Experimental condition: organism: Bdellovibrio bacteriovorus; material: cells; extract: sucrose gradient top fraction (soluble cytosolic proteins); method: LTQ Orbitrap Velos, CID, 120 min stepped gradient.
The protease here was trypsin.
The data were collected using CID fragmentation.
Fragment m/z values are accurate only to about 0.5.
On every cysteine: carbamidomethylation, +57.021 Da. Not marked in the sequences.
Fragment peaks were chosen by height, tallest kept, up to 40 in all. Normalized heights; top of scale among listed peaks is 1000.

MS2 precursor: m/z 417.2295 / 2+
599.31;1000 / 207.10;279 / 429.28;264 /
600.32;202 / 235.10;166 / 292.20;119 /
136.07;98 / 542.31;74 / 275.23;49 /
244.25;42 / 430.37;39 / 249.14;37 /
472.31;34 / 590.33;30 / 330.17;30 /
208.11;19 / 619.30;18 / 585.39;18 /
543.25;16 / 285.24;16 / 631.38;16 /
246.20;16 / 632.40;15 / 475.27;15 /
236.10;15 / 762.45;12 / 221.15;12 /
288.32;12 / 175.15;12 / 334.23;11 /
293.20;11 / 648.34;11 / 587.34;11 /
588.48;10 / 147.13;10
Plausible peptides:
1) AYGLGQPK	secure
Modified residues: none
Molecular formula: C38H60N10O11
Theoretical neutral mass: 832.4443 Da
Matched intensity: 87%
Cleavages seen: 4 of 7
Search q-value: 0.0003
Source protein: Type 2 DNA topoisomerase 6 subunit B (top6B, Q6MJB6)
Location: 403-410
Organism: Bdellovibrio bacteriovorus
Neutral mass: 832.444 Da
Order taken from the database: A1-Y2, G5-Q6, P7-K8
Assigned peaks:
599.31;1000 = y6 / 207.10;279 = a2 / 429.28;264 = y4 /
600.32;202 = y6 M+1 / 235.10;166 = b2 / 292.20;119 = b3 /
136.07;98 = imm Y / 542.31;74 = y5 / 275.23;49 = b3-NH3 /
244.25;42 = y2 / 430.37;39 = y4 M+1 / 249.14;37 = unassigned /
472.31;34 = unassigned / 590.33;30 = b6 / 330.17;30 = unassigned /
208.11;19 = unassigned / 619.30;18 = unassigned / 585.39;18 = unassigned /
543.25;16 = y5 M+1 / 285.24;16 = unassigned / 631.38;16 = unassigned /
246.20;16 = unassigned / 632.40;15 = unassigned / 475.27;15 = unassigned /
236.10;15 = unassigned / 762.45;12 = unassigned / 221.15;12 = unassigned /
288.32;12 = unassigned / 175.15;12 = unassigned / 334.23;11 = unassigned /
293.20;11 = unassigned / 648.34;11 = unassigned / 587.34;11 = unassigned /
588.48;10 = unassigned / 147.13;10 = unassigned